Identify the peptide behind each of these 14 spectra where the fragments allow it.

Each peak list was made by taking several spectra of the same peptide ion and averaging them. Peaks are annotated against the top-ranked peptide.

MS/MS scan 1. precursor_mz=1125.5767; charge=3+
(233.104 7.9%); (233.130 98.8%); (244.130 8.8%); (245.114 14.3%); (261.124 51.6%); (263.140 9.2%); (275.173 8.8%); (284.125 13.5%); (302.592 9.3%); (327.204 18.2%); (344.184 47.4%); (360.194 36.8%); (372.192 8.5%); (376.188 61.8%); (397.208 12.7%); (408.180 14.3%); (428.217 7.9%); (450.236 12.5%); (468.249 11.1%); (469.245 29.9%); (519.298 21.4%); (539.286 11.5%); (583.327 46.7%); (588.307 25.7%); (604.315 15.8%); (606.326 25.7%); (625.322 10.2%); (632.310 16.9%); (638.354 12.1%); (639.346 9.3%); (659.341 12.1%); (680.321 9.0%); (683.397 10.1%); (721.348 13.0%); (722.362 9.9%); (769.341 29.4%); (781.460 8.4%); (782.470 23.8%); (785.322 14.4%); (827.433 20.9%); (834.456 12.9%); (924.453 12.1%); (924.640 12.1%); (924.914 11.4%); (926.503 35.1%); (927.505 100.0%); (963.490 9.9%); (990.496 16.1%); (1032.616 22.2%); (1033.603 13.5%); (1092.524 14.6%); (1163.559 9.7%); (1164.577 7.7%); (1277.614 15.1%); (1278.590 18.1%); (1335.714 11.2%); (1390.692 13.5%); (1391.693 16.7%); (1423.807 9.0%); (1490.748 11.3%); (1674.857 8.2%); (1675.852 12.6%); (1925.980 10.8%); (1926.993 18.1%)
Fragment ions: y3 +AGK = 275.173, y5 +PF = 519.298, y6 +S = 606.326, y7 +D = 721.348, y8 +I = 834.456, y9 +E = 963.490, y10 +E = 1092.524, y11 +A = 1163.559, y12 +N(deam) = 1278.590, y13 +I = 1391.693, y14 +V = 1490.748, y18 = 1926.993, b3 +NVI = 327.204, b15 = 1674.857, y6-H2O = 588.307, b4-NH3 = 397.208, b6-H2O = 638.354, b6-NH3 = 639.346, y7 iso1 = 722.362, y11 iso1 = 1164.577, b15 iso1 = 1675.852
Possible peptides:
#1 NVISELLAEGVHWPEPIVIN(deam)AEEIDSPFAGK	90%

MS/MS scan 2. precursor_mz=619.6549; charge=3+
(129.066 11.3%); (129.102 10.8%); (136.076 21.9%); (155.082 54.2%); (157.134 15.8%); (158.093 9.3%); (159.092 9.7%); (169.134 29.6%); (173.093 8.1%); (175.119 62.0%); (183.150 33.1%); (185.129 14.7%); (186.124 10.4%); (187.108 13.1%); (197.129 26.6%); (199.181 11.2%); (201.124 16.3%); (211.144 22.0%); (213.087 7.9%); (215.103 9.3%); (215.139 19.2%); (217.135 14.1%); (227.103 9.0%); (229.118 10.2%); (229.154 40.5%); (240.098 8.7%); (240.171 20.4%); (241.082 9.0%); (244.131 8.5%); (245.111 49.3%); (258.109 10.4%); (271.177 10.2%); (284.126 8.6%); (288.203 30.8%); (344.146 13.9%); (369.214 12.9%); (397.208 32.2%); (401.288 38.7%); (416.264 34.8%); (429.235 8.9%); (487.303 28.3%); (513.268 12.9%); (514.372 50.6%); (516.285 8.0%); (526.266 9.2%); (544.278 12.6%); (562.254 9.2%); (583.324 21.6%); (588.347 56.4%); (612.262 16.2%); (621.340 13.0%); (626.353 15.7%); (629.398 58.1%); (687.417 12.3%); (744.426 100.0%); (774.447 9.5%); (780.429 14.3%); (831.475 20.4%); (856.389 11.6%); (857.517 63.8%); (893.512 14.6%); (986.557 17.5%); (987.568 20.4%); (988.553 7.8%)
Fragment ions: y1 +R = 175.119, y4 +GLA = 416.264, y5 +A = 487.303, y6 +T = 588.347, y7 +V = 687.417, y8 +S = 774.447, y9 +G = 831.475, b2 +PG = 155.082, y1-NH3 = 158.093, a3 = 240.171, int. GSV = 244.131
Possible peptides:
#1 PGIPVAGGDDFGSVTAGLAR	90%

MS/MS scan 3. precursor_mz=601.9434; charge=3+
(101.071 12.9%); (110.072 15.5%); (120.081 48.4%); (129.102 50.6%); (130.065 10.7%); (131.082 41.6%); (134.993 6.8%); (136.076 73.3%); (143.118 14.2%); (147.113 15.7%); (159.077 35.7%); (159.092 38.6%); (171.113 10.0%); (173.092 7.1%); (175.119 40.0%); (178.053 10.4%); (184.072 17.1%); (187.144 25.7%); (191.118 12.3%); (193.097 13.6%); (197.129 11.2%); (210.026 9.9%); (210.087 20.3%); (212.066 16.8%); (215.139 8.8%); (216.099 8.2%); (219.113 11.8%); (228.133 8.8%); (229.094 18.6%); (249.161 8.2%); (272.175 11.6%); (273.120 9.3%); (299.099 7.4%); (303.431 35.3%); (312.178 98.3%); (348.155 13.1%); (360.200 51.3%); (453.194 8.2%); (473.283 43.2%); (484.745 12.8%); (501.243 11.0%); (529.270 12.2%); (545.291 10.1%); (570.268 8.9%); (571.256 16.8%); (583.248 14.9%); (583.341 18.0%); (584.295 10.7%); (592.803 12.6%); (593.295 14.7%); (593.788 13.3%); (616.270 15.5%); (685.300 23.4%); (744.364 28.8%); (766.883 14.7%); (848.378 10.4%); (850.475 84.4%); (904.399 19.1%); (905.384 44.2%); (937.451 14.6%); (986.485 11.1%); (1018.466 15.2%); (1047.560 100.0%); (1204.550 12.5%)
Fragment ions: y1 +R = 175.119, y2 +H = 312.178, y5 +SGN(deam) = 571.256, y6 +N = 685.300, y7 +Y = 848.378, y8 +G = 905.384, y8 2+ = 453.194, y9 +L = 1018.466, y10 +W = 1204.550, b2 +NN = 229.094, b2-NH3 = 212.066, b3-NH3 = 299.099, b6-NH3 = 583.248, int. SQG = 273.120, immonium Q = 101.071, immonium H = 110.072, immonium Y = 136.076, immonium W = 159.092
Possible peptides:
#1 NNSQGVWLGYNSGN(deam)HR	90%
#2 NNSQGVWLGYN(deam)SGNHR	10%

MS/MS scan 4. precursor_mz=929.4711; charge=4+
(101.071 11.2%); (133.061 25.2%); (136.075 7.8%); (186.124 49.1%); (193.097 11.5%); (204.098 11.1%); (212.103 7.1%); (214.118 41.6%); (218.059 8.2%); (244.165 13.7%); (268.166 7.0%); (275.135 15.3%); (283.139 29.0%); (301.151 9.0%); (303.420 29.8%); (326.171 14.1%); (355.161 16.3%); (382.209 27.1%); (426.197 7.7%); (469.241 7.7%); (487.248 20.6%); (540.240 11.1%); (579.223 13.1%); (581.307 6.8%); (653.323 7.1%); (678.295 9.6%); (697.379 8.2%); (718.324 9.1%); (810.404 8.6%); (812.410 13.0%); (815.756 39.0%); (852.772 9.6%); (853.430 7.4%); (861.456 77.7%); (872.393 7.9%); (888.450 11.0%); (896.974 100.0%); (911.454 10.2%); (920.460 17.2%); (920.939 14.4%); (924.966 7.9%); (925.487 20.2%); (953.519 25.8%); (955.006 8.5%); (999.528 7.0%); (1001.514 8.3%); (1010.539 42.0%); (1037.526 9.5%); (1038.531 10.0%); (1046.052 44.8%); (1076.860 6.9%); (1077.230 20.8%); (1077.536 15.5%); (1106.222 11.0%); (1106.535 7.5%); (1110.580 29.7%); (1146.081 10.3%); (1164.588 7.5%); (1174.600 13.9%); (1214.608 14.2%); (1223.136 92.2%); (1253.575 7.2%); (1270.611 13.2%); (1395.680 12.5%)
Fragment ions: y15 2+ = 861.456, y16 2+ +A = 896.974, y17 2+ +I = 953.519, y18 2+ +N = 1010.539, y19 2+ +A = 1046.052, y20 2+ +E = 1110.580, y21 2+ +A = 1146.081, y22 2+ +G = 1174.600, y23 2+ +P = 1223.136, y23 3+ = 815.756, y26 2+ +GC(cam)Q = 1395.680, y30 3+ = 1076.860, b2 +NV = 214.118, b3 +S = 301.151, b5 +VS = 487.248, b7 +PI = 697.379, b8 +D = 812.410, b9 +I = 925.487, b12 +GC(cam)Q = 1270.611, y16-NH3 2+ = 888.450, y19-NH3 2+ = 1037.526, y23-NH3 2+ = 1214.608, b3-H2O = 283.139, b4-H2O = 382.209, b5-H2O = 469.241, b12-NH3 = 1253.575, a2 = 186.124, prec-H2O 4+ = 924.966, int. GC(cam) = 218.059, int. PID = 326.171, int. PGAE = 355.161, int. PGAEA = 426.197, int. PGAEAN = 540.240, immonium Q = 101.071
Possible peptides:
#1 NVSVSPIDIGC(cam)QPGAEANIAPMC(cam)LLANVAHANRVR	90%

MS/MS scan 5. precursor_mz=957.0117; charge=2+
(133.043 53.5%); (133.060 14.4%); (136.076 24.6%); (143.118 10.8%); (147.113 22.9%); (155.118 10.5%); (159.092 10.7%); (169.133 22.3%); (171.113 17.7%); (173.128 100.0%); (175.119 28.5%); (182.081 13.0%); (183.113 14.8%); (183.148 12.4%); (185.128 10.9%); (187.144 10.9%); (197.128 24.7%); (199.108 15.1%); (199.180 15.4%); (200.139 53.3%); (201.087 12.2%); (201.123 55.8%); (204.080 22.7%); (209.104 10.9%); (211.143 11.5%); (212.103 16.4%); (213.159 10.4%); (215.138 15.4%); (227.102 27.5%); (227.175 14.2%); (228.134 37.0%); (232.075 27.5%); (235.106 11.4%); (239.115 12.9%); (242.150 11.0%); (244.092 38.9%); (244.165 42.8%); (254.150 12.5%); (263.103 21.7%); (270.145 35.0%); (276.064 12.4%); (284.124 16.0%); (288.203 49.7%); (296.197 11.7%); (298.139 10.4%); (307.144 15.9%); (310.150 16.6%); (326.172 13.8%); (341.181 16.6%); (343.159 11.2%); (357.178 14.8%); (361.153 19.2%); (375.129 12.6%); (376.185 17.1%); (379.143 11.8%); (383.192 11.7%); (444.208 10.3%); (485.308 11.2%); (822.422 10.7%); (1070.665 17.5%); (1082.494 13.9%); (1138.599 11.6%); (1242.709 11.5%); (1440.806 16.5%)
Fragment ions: y1 +R = 175.119, y2 +I = 288.203, y10 = 1070.665, y12 +GN(deam) = 1242.709, y14 +PT = 1440.806, b2 +NI = 228.134, a2 = 200.139
Possible peptides:
#1 NIMNPTGN(deam)GVILTALDIR	90%

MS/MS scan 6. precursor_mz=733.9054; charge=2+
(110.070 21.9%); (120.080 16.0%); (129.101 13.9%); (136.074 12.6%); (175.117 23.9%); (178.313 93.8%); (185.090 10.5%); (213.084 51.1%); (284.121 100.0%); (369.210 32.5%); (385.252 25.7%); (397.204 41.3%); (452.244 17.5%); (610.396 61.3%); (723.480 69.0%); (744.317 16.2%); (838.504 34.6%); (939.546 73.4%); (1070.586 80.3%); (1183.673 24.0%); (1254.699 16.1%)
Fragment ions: y1 +R = 175.117, y3 +PL = 385.252, y5 +PK = 610.396, y6 +L = 723.480, y7 +D = 838.504, y8 +T = 939.546, y9 +M = 1070.586, y10 +L = 1183.673, y11 +A = 1254.699, b2 +PD = 213.084, b3 +A = 284.121, b4 +L = 397.204, b7 +MTD = 744.317, a2 = 185.090, a4 = 369.210
Possible peptides:
#1 PDALMTDLPKPLR	99%

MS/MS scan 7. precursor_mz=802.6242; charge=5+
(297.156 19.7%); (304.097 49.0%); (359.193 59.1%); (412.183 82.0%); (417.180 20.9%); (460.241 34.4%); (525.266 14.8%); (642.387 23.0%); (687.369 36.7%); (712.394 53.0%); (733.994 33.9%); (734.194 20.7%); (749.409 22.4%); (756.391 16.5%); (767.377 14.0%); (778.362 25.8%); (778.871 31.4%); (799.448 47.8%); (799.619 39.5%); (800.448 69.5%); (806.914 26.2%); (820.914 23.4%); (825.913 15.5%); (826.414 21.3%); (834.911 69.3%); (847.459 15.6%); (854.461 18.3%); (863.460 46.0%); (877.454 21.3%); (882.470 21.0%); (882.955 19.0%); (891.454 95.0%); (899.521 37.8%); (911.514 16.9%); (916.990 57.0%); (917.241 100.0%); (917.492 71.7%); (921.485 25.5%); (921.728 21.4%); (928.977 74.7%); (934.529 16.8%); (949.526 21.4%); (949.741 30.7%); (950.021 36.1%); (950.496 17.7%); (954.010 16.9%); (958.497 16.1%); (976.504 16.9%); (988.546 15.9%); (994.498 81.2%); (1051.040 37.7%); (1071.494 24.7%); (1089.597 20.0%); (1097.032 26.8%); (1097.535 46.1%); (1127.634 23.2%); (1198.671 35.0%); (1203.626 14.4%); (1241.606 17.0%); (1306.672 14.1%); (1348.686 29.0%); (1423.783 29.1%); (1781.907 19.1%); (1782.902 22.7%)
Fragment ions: y6 = 756.391, y9 +ADE = 1071.494, y11 +GL = 1241.606, b7 = 712.394, b9 +AA = 854.461, b10 +G = 911.514, y3-H2O = 359.193
Possible peptides:
#1 N(deam)VINAAKAAGVKFIAYTSLLHADTSPLGLADEHIETEK	45%
#2 NVIN(deam)AAKAAGVKFIAYTSLLHADTSPLGLADEHIETEK	15%

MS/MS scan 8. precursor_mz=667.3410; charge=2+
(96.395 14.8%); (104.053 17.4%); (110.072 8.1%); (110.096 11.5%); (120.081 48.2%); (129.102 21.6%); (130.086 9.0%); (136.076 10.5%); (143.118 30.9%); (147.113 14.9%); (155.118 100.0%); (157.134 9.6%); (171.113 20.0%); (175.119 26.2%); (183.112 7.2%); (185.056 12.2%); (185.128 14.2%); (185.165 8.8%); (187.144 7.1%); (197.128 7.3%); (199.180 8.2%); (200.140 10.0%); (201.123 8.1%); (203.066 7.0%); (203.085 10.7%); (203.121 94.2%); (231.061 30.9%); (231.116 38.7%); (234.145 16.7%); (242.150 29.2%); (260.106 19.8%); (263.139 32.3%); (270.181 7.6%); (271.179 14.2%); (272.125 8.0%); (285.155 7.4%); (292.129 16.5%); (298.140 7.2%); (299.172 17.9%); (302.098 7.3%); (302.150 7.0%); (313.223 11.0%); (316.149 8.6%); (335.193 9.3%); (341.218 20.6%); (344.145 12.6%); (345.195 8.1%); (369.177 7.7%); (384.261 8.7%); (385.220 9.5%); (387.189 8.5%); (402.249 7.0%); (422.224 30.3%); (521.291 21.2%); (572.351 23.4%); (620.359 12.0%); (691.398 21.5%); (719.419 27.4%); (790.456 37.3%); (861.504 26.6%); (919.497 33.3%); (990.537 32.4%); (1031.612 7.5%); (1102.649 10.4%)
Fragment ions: y1 +R = 175.119, y3 +NL = 402.249, y5 +GI = 572.351, y6 +F = 719.419, y7 +A = 790.456, y8 +E = 919.497, y9 +A = 990.537, b2 +N(deam)D = 231.061, b3 +I = 344.145, y2-NH3 = 271.179, y3-NH3 = 385.220, a2 = 203.066, a3 = 316.149, int. AEA = 272.125, int. GIN = 285.155, int. INL = 341.218, immonium F = 120.081
Possible peptides:
#1 N(deam)DIAEAFGINLR	99%

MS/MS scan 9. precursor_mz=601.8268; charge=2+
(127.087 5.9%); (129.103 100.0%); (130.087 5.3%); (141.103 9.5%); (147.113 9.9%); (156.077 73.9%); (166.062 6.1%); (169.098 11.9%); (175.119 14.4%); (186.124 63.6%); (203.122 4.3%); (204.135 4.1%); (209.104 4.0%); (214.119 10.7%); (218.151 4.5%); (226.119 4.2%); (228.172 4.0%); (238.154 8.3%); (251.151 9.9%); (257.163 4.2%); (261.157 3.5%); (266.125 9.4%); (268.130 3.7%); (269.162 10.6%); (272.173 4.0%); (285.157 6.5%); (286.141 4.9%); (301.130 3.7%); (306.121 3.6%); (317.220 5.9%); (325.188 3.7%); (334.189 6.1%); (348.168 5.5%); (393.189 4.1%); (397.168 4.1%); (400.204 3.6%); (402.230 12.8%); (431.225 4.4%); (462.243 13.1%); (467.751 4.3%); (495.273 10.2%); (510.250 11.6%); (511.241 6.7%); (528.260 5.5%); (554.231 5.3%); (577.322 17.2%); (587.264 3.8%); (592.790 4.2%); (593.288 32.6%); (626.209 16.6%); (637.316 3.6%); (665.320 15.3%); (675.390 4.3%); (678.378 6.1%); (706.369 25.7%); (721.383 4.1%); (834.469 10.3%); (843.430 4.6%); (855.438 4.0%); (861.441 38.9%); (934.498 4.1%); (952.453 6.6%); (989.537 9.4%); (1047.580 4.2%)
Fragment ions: y1 +H = 156.077, y2 +L = 269.162, y3 +M = 400.204, y4 +Q = 528.260, y5 +H = 665.320, y7 +PV = 861.441, y7 2+ = 431.225, y8 +K = 989.537, y8 2+ = 495.273, b2 +NV = 214.119, b6 = 675.390, b7 2+ +Q = 402.230, b8 +M = 934.498, b8 2+ = 467.751, b9 +L = 1047.580, y2-H2O = 251.151, y4-H2O = 510.250, b3-NH3 = 325.188, b5-NH3 2+ = 261.157, a2 = 186.124, int. PVH = 334.189, int. HQM = 397.168, int. PVHQ = 462.243, int. PVHQM = 593.288, int. PVHQML = 706.369
Possible peptides:
#1 NVKPVHQMLH	99%

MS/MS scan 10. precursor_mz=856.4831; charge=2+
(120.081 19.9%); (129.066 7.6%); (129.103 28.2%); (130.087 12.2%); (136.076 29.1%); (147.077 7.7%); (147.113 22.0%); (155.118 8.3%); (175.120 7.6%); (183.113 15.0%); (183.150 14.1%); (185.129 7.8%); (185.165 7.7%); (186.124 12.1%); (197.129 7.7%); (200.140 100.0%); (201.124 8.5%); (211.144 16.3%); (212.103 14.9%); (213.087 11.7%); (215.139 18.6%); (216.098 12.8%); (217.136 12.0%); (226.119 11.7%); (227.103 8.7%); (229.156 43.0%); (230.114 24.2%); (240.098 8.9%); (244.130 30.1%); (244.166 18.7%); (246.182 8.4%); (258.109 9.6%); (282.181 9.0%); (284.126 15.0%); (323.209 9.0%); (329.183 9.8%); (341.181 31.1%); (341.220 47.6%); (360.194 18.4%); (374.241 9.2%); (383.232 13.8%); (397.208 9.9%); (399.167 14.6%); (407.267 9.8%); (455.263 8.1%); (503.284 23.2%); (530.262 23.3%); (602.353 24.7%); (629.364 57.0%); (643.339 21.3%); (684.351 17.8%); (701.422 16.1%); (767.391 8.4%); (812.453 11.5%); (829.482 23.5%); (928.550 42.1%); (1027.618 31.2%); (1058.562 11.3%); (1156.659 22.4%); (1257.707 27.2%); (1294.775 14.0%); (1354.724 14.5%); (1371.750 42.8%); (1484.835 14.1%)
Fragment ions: y1 +K = 147.113, y2 +V = 246.182, y3 +Q = 374.241, y4 +E = 503.284, y5 +V = 602.353, y6 +V = 701.422, y7 +Q = 829.482, y8 +V = 928.550, y9 +V = 1027.618, y10 +E = 1156.659, y11 +T = 1257.707, y11 2+ = 629.364, y12 +N = 1371.750, y13 +L = 1484.835, b3 +NLL = 341.220, b4 +N = 455.263, y1-H2O = 129.103, y1-NH3 = 130.087, y2-NH3 = 229.156, y7-NH3 = 812.453, y12-NH3 = 1354.724, b3-H2O = 323.209, b7-NH3 = 767.391, a2 = 200.140, int. NT = 216.098, int. EQ-CO = 230.114, int. EQ-H2O = 240.098, int. EQ = 258.109, int. LNT = 329.183
Possible peptides:
#1 NLLNTEVVQVVEQVK	99%

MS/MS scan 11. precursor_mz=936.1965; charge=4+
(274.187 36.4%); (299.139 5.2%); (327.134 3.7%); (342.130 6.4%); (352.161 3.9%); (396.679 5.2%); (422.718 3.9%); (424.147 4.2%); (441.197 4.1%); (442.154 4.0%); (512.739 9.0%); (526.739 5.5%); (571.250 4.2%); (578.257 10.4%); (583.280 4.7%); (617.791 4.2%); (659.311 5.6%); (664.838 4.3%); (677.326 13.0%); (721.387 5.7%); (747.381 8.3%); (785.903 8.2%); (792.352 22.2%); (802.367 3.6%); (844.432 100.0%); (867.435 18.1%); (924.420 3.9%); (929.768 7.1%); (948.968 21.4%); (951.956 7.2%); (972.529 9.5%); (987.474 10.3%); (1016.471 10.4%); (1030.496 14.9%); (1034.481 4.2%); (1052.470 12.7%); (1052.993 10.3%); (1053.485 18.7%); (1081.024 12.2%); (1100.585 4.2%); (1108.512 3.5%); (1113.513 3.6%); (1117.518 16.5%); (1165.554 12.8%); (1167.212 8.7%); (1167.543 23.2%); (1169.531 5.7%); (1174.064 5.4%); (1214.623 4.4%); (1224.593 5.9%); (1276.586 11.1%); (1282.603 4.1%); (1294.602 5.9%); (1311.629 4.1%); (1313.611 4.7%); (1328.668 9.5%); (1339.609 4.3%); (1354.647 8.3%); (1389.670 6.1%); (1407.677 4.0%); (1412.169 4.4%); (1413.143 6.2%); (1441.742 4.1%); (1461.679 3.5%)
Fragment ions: y2 +VR = 274.187, y9 = 1100.585, b3 +PDE = 342.130, b4 +V = 441.197, b5 +H = 578.257, b6 +V = 677.326, b7 +D = 792.352, b7 2+ = 396.679, b9 +PY = 1052.470, b9 2+ = 526.739, b10 +L = 1165.554, b10 2+ = 583.280, b6-H2O = 659.311, int. HVD = 352.161
Possible peptides:
#1 PDEVHVDPYLC(cam)TYYYEINNQKPPFN(deam)DVRVR	75%
#2 PDEVHVDPYLC(cam)TYYYEINN(deam)QKPPFNDVRVR	10%
#3 PDEVHVDPYLC(cam)TYYYEIN(deam)NQKPPFNDVRVR	5%

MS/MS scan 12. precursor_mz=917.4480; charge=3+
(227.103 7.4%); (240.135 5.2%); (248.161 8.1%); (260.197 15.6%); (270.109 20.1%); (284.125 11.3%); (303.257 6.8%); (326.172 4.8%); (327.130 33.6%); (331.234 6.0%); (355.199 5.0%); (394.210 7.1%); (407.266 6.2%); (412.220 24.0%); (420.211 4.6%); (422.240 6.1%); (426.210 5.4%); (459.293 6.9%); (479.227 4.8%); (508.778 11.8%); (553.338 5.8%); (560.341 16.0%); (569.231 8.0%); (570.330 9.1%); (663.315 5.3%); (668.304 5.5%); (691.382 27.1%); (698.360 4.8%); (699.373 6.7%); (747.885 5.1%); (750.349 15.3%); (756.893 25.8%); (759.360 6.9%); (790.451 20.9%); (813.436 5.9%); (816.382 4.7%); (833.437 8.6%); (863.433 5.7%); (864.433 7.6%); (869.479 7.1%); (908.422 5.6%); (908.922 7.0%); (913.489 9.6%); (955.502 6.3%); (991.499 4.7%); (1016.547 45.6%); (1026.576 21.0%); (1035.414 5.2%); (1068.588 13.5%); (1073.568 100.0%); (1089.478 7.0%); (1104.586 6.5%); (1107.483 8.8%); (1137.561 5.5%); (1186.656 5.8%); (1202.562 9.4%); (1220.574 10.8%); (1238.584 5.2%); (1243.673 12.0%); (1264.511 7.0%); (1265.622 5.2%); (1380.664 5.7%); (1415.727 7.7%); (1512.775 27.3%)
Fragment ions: y2 +LK = 260.197, y3 +A = 331.234, y4 +Q = 459.293, y5 +T = 560.341, y6 +M = 691.382, y7 +V = 790.451, y9 +PE = 1016.547, y9 2+ = 508.778, y10 +G = 1073.568, y11 +I = 1186.656, y12 +G = 1243.673, y14 +GD = 1415.727, y15 +P = 1512.775, y15 2+ = 756.893, y16 2+ +L = 813.436, y15-H2O 2+ = 747.885, int. PE = 227.103, int. PGD = 270.109, int. GPE = 284.125, int. PEV = 326.172, int. PGDG = 327.130
Possible peptides:
#1 MSKN(deam)Y(ph)HIAVLPGDGIGPEVMTQALK	95%

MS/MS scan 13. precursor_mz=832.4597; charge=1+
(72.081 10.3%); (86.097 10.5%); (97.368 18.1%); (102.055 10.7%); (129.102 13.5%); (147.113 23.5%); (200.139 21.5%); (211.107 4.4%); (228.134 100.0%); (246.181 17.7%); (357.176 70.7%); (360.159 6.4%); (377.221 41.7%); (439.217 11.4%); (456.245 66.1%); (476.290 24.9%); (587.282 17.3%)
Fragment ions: y1 +K = 147.113, y2 +V = 246.181, y3 +M = 377.221, y4 +V = 476.290, b2 +NL = 228.134, b3 +E = 357.176, b4 +V = 456.245, b5 +M = 587.282, y1-H2O = 129.102, b4-NH3 = 439.217, a2 = 200.139, int. EVM = 360.159, immonium V = 72.081, immonium L/I = 86.097, immonium E = 102.055
Possible peptides:
#1 NLEVMVK	99%

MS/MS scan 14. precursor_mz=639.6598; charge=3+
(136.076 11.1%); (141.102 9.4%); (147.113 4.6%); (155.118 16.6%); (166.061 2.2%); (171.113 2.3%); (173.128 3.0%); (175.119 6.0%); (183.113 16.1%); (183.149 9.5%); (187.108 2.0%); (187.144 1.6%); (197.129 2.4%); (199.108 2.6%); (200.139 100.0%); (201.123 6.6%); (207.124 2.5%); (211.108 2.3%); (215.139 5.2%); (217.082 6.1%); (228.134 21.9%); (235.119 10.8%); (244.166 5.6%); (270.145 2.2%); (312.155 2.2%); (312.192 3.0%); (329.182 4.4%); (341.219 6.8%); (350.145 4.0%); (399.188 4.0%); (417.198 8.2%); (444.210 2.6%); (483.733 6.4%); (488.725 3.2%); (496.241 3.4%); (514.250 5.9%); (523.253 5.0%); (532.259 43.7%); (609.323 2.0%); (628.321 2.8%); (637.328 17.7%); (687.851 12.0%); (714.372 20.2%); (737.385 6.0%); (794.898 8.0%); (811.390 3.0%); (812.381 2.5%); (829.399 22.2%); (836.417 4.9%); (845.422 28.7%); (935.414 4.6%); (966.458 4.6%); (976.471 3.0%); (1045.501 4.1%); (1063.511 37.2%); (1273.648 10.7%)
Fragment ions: y1 +K = 147.113, y2 +P = 244.166, y3 +P = 341.219, y3 2+ = 171.113, y6 +GC(cam)R = 714.372, y7 +N(deam) = 829.399, y8 +H = 966.458, y8 2+ = 483.733, y9 +P = 1063.511, y9 2+ = 532.259, y11 +PI = 1273.648, y11 2+ = 637.328, y12 2+ +T = 687.851, y13 2+ +V = 737.385, y14 2+ +D = 794.898, y15 2+ +T = 845.422, b2 +NI = 228.134, b3 +T = 329.182, b4 +D = 444.210, y15-H2O 2+ = 836.417, b2-NH3 = 211.108, b3-NH3 = 312.155, a2 = 200.139, int. VT-CO = 173.128, int. VT-H2O = 183.113, int. IT-CO = 187.144, int. IT-H2O = 197.129, int. TP = 199.108, int. VT = 201.123, int. PH-CO = 207.124, int. IT = 215.139, int. TD = 217.082, int. PH = 235.119, int. TPI = 312.192, int. PHN(deam) = 350.145, int. TDVT = 417.198
Possible peptides:
#1 NITDVTPIPHN(deam)GC(cam)RPPK	99%

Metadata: The biological source of the sample is Escherichia coli. Frag. method: HCD.